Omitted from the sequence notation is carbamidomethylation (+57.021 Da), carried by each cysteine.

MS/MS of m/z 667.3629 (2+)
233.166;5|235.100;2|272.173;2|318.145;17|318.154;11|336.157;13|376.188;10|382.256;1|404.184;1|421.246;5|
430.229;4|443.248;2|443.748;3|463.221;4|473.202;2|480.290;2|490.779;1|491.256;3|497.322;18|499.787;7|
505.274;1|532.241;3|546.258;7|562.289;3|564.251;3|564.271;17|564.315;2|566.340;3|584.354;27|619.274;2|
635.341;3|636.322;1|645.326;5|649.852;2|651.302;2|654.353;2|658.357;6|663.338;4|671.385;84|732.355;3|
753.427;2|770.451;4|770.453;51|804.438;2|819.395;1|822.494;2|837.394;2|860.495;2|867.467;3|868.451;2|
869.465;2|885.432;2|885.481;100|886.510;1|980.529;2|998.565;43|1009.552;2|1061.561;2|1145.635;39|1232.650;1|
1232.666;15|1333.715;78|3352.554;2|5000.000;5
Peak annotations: y2 = 272.17, b3-H2O = 318.15, b3 = 336.16, internal FLD = 376.19, y3-H2O = 382.26, y8++ = 443.25, internal SFLD = 463.22, y4-NH3 = 480.29, y9-H2O++ = 490.78, y4 = 497.32, y9++ = 499.79, b5-H2O = 546.26, b5 = 564.27, y10-H2O++ = 564.32, y5-H2O = 566.34, y5 = 584.35, a6 = 635.34, b6-H2O = 645.33, y6-NH3 = 654.35, parent-H2O++ = 658.36, b6 = 663.34, y6 = 671.39, b7-H2O = 732.36, y7-NH3 = 753.43, y7 = 770.45, b8-H2O = 819.40, b8 = 837.39, y8-H2O = 867.47, y8-NH3 = 868.45, y8 = 885.48, y9 = 998.57, y10 = 1145.64, y11 = 1232.67, parent = 1333.72
Best hit: TSFLDVSSPKPR - firm
Mods: none
Monoisotopic mass: 1332.7038 Da
Matched intensity: 80%
Backbone bonds with an ion: 9 of 11
Order not fixed by the main ion series: P9-K10, P11-R12

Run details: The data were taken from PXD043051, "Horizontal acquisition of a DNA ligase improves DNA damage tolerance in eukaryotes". Sampled organism(s): Adineta vaga. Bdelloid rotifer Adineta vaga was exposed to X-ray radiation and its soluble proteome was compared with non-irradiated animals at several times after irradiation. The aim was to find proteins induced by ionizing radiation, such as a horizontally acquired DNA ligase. Experimental condition: material: whole animal soluble protein extract. The sample was digested using trypsin. Instrument of acquisition: timsTOF Pro.